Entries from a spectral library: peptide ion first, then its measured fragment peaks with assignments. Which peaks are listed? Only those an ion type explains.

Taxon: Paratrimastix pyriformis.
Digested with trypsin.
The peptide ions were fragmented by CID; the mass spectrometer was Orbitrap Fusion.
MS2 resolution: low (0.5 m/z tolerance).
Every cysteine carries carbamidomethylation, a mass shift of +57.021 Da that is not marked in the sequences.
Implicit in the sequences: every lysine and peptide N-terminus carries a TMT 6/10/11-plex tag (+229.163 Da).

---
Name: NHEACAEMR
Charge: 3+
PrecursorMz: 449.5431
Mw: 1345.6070
m_z: [305.8, 341.3, 435.1, 443.7, 481.3, 506.1, 666.3, 667.3, 737.4]
height: [100, 67, 30, 92, 32, 29, 40, 11, 40]
ion: ["b3++", "b4++", "y3", "precursor-H2O+++", "b2", "y4", "y5", "y5 13C", "y6"]
Estimated confidence: near certain